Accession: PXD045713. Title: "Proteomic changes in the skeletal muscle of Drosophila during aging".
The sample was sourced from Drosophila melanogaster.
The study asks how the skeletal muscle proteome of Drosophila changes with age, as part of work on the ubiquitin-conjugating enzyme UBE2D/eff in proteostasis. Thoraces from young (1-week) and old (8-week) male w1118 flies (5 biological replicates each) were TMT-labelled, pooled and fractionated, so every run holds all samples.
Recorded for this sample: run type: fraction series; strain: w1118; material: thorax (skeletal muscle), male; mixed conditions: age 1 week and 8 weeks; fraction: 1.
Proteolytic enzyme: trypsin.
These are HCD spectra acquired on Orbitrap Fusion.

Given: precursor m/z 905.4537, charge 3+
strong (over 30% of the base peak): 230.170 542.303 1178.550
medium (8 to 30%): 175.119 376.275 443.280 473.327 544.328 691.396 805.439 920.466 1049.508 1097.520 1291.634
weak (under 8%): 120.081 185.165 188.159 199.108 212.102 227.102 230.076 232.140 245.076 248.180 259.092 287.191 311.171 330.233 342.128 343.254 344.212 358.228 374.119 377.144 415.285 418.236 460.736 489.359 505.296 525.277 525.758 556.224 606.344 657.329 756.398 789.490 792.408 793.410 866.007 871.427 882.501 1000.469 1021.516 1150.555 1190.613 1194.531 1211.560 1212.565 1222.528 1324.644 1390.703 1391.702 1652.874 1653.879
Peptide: (+229.16)-NVTFNDEEIVINPEDVDPNVGR
Reliability: 0.99
Formula: C114[13C]4H185N30[15N]O42
Explained intensity: 78%
Bond coverage: 19 of 21
From protein: Nuclear inhibitor of protein phosphatase 1 (NiPp1, Q9V7W9)
Taxon: Drosophila melanogaster
Neutral mass: 2713.339 Da
Order not shown by the fragments: P18-V20
Matched peaks: {"immonium F": 120.08, "y1": 175.12, "int. PE-CO": 199.11, "int. NP": 212.10, "int. PE": 227.10, "int. ND": 230.08, "intact tag": 230.17, "y2": 232.14, "int. DE": 245.08, "int. EE": 259.09, "int. PNV": 311.17, "int. PED": 342.13, "b1": 344.21, "int. DEE": 374.12, "int. FND": 377.14, "a2": 415.29, "b2": 443.28, "y5-NH3": 525.28, "y5": 542.30, "b3": 544.33, "int. PEDVD": 556.22, "y6": 657.33, "b4": 691.40, "y7": 756.40, "b5": 805.44, "y8": 871.43, "b6": 920.47, "y9": 1000.47, "a7": 1021.52, "b7": 1049.51, "y10": 1097.52, "a8": 1150.56, "b8": 1178.55, "y11-NH3": 1194.53, "y11": 1211.56, "y11 M+1": 1212.57, "b9": 1291.63, "y12": 1324.64, "b10": 1390.70, "b10 M+1": 1391.70}